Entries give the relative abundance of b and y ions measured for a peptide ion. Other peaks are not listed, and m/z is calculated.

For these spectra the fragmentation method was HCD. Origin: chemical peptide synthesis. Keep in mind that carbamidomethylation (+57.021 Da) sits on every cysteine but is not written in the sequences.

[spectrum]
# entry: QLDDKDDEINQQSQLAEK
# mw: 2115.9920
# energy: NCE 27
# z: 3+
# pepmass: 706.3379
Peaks
1314.581:3 b11
1186.522:7 b10
1158.611:3 y10
1072.479:17 b9
1045.527:51 y9
994.974:8 y17++
959.395:27 b8
938.432:44 y16++
931.484:37 y8
921.429:5 b16++
885.911:2 b15++
880.919:5 y15++
830.353:3 b7
829.369:2 b14++
823.405:3 y14++
803.426:69 y7
765.339:3 b13++
721.823:5 b12++
715.326:2 b6
675.367:100 y6
657.794:12 b11++
593.765:8 b10++
588.335:15 y5
579.809:3 y10++
536.743:5 b9++
523.267:25 y9++
480.201:8 b8++
472.204:3 b4
466.246:10 y8++
460.277:25 y4
415.680:2 b7++
402.217:3 y7++
357.177:2 b3
347.193:37 y3
276.155:22 y2
242.150:12 b2
147.113:17 y1

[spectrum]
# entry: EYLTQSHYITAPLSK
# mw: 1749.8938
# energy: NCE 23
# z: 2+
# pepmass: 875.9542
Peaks
1345.711:10 y12
1307.627:40 b11
1244.663:12 y11
1236.589:13 b10
1135.542:22 b9
1116.605:31 y10
1029.573:21 y9
1022.458:12 b8
892.514:24 y8
859.394:16 b7
811.433:17 y14++
802.901:3 b14++
729.901:45 y13++
729.451:19 y7
722.336:5 b6
673.359:53 y12++
622.835:6 y11++
616.366:37 y6
515.319:26 y5
507.245:4 b4
444.282:100 y4
406.197:11 b3
347.229:3 y3
293.113:19 b2
234.145:34 y2
147.113:5 y1

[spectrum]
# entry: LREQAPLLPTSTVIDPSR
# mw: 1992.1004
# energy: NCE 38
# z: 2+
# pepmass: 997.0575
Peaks
1634.911:24 b15
1466.821:1 y14
1406.800:1 b13
1395.784:6 y13
1185.647:1 y11
1072.563:7 y10
921.552:9 b8
808.468:3 b7
598.331:3 b5
527.294:3 b4
399.235:4 b3
359.204:100 y3
270.192:2 b2
262.151:1 y2
175.119:16 y1

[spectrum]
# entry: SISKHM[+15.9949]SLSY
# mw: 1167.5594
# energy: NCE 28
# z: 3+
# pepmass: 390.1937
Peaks
787.377:31 b7
700.345:18 b6
494.250:29 b9++
484.729:7 y8++
450.734:11 b8++
394.192:21 b7++
350.676:5 b6++
288.155:2 b3
269.113:25 y2
201.123:28 b2
182.081:100 y1

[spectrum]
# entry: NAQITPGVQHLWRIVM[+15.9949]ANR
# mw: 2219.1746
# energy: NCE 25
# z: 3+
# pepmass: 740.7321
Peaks
1018.055:18 y17++
954.025:54 y16++
897.483:87 y15++
846.959:100 y14++
798.433:2 y13++
719.387:4 y6
673.354:25 b12++
531.287:2 y8++
528.278:10 b5
427.230:13 b4
314.146:42 b3
186.087:8 b2
175.119:2 y1

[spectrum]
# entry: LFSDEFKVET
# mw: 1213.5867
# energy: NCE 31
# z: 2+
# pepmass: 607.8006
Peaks
1101.510:22 y9
1095.536:8 b9
966.493:15 b8
954.441:100 y8
867.425:24 b7
752.383:18 y6
739.330:6 b6
623.340:31 y5
592.261:6 b5
476.271:49 y4
463.219:5 b4
348.192:10 b3
261.160:85 b2
249.108:5 y2
120.066:32 y1

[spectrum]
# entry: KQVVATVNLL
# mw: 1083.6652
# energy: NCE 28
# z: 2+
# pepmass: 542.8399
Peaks
953.578:15 b9
840.494:100 b8
729.451:1 y7
726.451:34 b7
630.382:2 y6
627.382:24 b6
526.335:16 b5
477.293:15 b9++
458.297:1 y4
455.298:17 b4
420.751:15 b8++
363.729:5 b7++
359.229:6 y3
356.229:9 b3
314.195:2 b6++
257.161:1 b2
245.186:23 y2
132.102:12 y1

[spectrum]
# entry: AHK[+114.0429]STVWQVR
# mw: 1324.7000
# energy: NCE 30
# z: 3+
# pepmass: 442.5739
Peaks
875.473:5 y7
788.441:3 y6
738.389:8 b6
687.394:12 y5
639.321:6 b5
588.325:100 y4
538.273:2 b4
462.738:1 b7++
451.241:5 b3
402.246:39 y3
294.666:6 y4++
274.187:11 y2
209.103:18 b2
175.119:9 y1

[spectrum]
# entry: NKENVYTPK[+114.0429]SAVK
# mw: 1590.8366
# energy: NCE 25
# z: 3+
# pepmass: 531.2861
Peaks
1007.552:6 y8
849.410:15 b7
844.489:31 y7
748.362:23 b6
743.441:100 y6
739.404:3 y12++
723.373:2 b12++
675.357:2 y11++
646.388:4 y5
585.299:42 b5
504.280:4 y8++
486.231:7 b4
425.209:21 b7++
422.748:22 y7++
404.250:6 y4
374.685:9 b6++
372.224:58 y6++
293.153:3 b5++
246.181:1 y2
243.145:2 b2
147.113:7 y1

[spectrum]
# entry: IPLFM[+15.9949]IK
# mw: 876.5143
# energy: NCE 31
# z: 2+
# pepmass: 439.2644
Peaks
764.438:26 y6
667.385:33 y5
618.332:4 b5
554.301:37 y4
407.232:5 y3
382.722:100 y6++
260.197:3 y2
211.144:14 b2
147.113:4 y1

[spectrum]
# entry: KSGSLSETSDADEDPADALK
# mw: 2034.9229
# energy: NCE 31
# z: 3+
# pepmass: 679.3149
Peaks
1422.587:5 b14
1178.517:10 b12
1159.511:8 y11
1063.490:10 b11
1044.484:12 y10
992.453:21 b10
973.447:37 y9
877.426:11 b9
858.420:21 y8
790.394:16 b8
729.378:35 y7
689.346:28 b7
623.775:3 y12++
614.351:100 y6
560.304:9 b6
517.298:6 y5
473.272:15 b5
446.261:9 y4
395.701:3 b8++
365.193:6 y7++
360.188:4 b4
345.177:5 b7++
331.234:13 y3
307.679:19 y6++
260.197:6 y2
147.113:21 y1